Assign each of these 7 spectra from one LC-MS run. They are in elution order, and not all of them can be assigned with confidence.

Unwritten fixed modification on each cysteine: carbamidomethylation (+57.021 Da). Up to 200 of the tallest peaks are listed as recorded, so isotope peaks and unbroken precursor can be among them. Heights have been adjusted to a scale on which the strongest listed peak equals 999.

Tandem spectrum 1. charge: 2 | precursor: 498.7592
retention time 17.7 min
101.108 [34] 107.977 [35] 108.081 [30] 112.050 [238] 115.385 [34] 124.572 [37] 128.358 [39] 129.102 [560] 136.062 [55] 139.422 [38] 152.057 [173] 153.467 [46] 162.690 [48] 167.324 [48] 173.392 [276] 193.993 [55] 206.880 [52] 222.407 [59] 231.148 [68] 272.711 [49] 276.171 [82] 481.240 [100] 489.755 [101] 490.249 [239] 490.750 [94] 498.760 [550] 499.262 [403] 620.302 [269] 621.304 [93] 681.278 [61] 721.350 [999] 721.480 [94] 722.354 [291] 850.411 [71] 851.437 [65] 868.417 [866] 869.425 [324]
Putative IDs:
* KFTGSETAR | good
PTMs: none
Molecular formula: C42H69N13O15
Calculated monoisotopic mass: 995.5036 Da
Error: +0.2 ppm
Backbone bonds with an ion: 3 of 8
Fragment ions:
ion	m/z
y6	620.302
y7	721.350
y8	868.417
b2	276.171
y8-H2O	850.411
a1	101.108
prec-H2O++	489.755
prec-NH3++	490.249
prec++	498.760
prec-NH3++ 13C	490.750
prec++ 13C	499.262
y6 13C	621.304
y7 13C	722.354
y8 13C	869.425

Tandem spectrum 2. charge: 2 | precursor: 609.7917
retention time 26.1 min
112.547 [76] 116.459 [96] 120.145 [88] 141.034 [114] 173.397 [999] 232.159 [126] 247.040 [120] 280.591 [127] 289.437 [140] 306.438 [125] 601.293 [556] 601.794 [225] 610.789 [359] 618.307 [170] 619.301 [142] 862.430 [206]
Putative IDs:
* EDLDKWQER | tentative
Fragment ions:
ion	m/z
y4	618.307
b5	601.293

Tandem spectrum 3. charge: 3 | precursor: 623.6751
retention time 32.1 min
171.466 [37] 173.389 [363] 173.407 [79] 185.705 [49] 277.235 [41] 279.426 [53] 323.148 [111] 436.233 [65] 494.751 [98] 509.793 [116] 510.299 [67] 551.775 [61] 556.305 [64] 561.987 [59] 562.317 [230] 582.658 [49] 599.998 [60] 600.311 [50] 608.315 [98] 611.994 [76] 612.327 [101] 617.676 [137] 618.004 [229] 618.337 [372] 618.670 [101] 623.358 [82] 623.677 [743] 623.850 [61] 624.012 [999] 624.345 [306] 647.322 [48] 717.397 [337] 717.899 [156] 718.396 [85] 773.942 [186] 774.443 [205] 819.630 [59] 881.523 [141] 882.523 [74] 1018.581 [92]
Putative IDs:
* ANHLSASAVHNLVASHIK | good
PTMs: none
Molecular formula: C81H133N27O24
Calculated monoisotopic mass: 1868.0017 Da
Error: +1.0 ppm
Backbone bonds with an ion: 7 of 17
Fragment ions:
ion	m/z
y8	881.523
y9	1018.581
y9++	509.793
y14++	717.397
y15++	773.942
y17+++	599.998
b3	323.148
b4	436.233
b10++	494.751
b11++	551.775
b12++	608.315
prec-H2O+++	617.676
prec-NH3+++	618.004
prec+++	623.677
y9++ 13C	510.299
prec-NH3+++ 13C	618.337
prec-NH3+++ 13C2	618.670
prec+++ 13C	624.012
prec+++ 13C2	624.345
y14++ 13C	717.899
y14++ 13C2	718.396
y15++ 13C	774.443
y8 13C	882.523

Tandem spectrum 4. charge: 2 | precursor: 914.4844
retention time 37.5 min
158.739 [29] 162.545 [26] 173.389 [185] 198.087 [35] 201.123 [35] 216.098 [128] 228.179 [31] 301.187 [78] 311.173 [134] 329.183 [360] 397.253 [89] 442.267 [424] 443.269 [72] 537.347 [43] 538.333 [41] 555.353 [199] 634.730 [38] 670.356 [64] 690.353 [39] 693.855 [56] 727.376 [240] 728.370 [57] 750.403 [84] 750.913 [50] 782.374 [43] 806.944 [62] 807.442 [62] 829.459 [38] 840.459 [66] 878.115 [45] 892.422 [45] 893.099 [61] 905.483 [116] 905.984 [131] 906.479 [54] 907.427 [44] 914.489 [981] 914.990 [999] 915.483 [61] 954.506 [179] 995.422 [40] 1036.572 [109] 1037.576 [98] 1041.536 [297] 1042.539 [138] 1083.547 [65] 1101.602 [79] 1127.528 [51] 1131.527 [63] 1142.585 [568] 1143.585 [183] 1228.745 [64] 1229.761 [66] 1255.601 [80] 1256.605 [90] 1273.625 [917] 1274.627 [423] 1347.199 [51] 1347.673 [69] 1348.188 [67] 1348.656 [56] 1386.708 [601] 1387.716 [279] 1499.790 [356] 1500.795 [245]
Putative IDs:
* NTILIMTSNLGSADLHK | firm
PTMs: none
Molecular formula: C78H134N22O26S
Calculated monoisotopic mass: 1826.9560 Da
Error: -1.0 ppm
Backbone bonds with an ion: 11 of 16
Fragment ions:
ion	m/z
y3	397.253
y6	670.356
y7	727.376
y8	840.459
y9	954.506
y10	1041.536
y11	1142.585
y12	1273.625
y13	1386.708
y13++	693.855
y14	1499.790
y14++	750.403
y15++	806.944
b2	216.098
b3	329.183
b4	442.267
b5	555.353
b10	1101.602
y12-NH3	1256.605
b2-H2O	198.087
b3-H2O	311.173
b5-H2O	537.347
a3	301.187
prec-H2O++	905.483
prec++	914.489
b4 13C	443.269
y15++ 13C	807.442
prec-H2O++ 13C	905.984
prec-H2O++ 13C2	906.479
prec++ 13C	914.990
prec++ 13C2	915.483
y10 13C	1042.539
y11 13C	1143.585
y12 13C	1274.627
y13 13C	1387.716
y14 13C	1500.795

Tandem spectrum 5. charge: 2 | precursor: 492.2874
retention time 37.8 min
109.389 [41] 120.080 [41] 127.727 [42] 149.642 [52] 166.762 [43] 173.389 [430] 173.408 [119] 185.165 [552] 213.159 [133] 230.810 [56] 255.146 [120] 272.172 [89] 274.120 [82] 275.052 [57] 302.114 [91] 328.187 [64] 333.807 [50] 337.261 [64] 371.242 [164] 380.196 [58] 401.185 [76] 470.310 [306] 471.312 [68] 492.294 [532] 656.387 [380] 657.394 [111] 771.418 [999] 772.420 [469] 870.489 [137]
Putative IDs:
* LVDWVVPR | firm
PTMs: none
Molecular formula: C47H74N12O11
Calculated monoisotopic mass: 982.5600 Da
Error: +0.2 ppm
Backbone bonds with an ion: 6 of 7
Fragment ions:
ion	m/z
y2	272.172
y3	371.242
y4	470.310
y5	656.387
y6	771.418
y7	870.489
b2	213.159
b3	328.187
y2-NH3	255.146
a2	185.165
int. DW-CO	274.120
int. DW	302.114
int. VDW	401.185
y4 13C	471.312
y5 13C	657.394
y6 13C	772.420

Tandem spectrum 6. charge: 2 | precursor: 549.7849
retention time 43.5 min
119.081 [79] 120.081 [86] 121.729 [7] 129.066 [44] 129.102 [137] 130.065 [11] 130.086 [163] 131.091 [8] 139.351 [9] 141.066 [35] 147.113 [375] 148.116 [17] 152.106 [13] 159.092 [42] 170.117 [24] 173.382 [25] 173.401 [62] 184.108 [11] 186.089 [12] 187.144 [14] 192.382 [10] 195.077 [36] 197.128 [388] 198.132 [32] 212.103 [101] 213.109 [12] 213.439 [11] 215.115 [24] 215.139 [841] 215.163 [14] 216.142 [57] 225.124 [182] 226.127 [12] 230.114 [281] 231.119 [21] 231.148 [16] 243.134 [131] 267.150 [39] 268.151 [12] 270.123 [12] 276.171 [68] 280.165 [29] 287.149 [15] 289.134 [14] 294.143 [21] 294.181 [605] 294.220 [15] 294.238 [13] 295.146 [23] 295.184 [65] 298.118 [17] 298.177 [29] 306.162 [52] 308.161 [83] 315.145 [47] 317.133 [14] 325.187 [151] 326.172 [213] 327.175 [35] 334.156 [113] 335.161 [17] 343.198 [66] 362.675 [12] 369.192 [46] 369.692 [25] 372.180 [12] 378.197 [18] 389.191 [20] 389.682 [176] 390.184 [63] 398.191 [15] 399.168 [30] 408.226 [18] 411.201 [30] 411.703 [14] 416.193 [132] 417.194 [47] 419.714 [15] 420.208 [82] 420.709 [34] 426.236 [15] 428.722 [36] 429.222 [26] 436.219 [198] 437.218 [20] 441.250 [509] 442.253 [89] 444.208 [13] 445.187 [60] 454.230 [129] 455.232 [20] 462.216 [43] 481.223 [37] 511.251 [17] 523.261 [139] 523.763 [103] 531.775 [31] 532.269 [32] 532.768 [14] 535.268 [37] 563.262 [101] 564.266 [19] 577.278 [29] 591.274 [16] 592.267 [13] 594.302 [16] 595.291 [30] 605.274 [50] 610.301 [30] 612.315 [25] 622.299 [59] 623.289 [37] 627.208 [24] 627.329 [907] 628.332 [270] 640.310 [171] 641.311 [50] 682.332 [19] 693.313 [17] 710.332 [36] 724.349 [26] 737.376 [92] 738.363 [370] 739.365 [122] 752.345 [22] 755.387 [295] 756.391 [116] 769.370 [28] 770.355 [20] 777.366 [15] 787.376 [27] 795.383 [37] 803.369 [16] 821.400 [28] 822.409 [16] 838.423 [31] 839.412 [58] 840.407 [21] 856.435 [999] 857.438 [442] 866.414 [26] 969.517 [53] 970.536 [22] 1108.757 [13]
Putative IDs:
* ELTQWFFK | firm
PTMs: none
Molecular formula: C55H75N11O13
Calculated monoisotopic mass: 1097.5546 Da
Error: +0.6 ppm
Backbone bonds with an ion: 7 of 7
Fragment ions:
ion	m/z
y1	147.113
y2	294.181
y3	441.250
y4	627.329
y5	755.387
y5++	378.197
y6	856.435
y6++	428.722
y7	969.517
b2	243.134
y1-H2O	129.102
y1-NH3	130.086
y2-H2O	276.171
y4-NH3	610.301
y5-NH3	738.363
y6-H2O	838.423
y6-NH3	839.412
y6-H2O++	419.714
y6-NH3++	420.208
b2-H2O	225.124
b3-H2O	326.172
b4-H2O	454.230
b5-H2O	640.310
b6-H2O	787.376
a2	215.139
int. TQ-H2O	212.103
int. TQ	230.114
int. FF-CO	267.150
int. QW-CO	287.149
int. FF	295.146
int. WF-CO	306.162
int. QW	315.145
int. LTQ-H2O	325.187
int. WF	334.156
int. LTQ	343.198
int. TQW	416.193
int. QWF	462.216
int. WFF	481.223
int. TQWF	563.262
immonium F	120.081
immonium W	159.092
y1-NH3 13C	131.091
y1 13C	148.116
int. TQ-H2O 13C	213.109
a2 13C	216.142
b2-H2O 13C	226.127
int. TQ 13C	231.119
int. FF-CO 13C	268.151
b3-H2O 13C	327.175
int. WF 13C	335.161
int. TQW 13C	417.194
y6-NH3++ 13C	420.709
y6++ 13C	429.222
y3 13C	442.253
b4-H2O 13C	455.232
int. TQWF 13C	564.266
y4 13C	628.332
b5-H2O 13C	641.311
y5-NH3 13C	739.365
y5 13C	756.391
y6 13C	857.438

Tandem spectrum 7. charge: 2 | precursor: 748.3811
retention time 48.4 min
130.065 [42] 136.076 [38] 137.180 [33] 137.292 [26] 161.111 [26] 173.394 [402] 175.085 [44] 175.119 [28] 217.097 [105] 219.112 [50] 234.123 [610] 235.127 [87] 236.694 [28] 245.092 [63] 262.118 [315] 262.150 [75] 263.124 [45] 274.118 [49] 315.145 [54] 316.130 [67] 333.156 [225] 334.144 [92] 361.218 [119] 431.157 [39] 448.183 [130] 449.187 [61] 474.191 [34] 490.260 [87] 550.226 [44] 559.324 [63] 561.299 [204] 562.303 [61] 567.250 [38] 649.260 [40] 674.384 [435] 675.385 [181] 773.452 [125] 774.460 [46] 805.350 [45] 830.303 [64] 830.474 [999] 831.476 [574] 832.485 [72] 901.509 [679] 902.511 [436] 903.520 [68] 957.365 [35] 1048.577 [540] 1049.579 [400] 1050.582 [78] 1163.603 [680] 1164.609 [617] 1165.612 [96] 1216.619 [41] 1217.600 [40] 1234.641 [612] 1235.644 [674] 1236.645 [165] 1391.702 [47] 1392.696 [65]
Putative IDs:
* NFADFAGVLAEVSR | firm
PTMs: none
Molecular formula: C67H102N18O21
Calculated monoisotopic mass: 1494.7467 Da
Error: +0.6 ppm
Backbone bonds with an ion: 12 of 13
Fragment ions:
ion	m/z
y1	175.119
y2	262.150
y3	361.218
y4	490.260
y5	561.299
y6	674.384
y7	773.452
y8	830.474
y9	901.509
y10	1048.577
y11	1163.603
y12	1234.641
b2	262.118
b3	333.156
b4	448.183
b2-NH3	245.092
b3-H2O	315.145
b3-NH3	316.130
b4-NH3	431.157
b6-NH3	649.260
b8-NH3	805.350
a2	234.123
int. FA	219.112
a2 13C	235.127
b2 13C	263.124
b4 13C	449.187
y5 13C	562.303
y6 13C	675.385
y7 13C	774.460
y8 13C	831.476
y8 13C2	832.485
y9 13C	902.511
y9 13C2	903.520
y10 13C	1049.579
y10 13C2	1050.582
y11 13C	1164.609
y11 13C2	1165.612
y12 13C	1235.644
y12 13C2	1236.645

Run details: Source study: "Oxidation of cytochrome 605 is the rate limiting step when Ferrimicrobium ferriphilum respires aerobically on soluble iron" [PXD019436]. Sample: Ferrimicrobium acidiphilum DSM 19497. Experimental condition: run type: fraction series; strain: DSM 19497; material: cells; fraction: basic reverse phase fraction 02. Protein cleavage by trypsin. Spectra were recorded on Orbitrap Fusion using HCD fragmentation.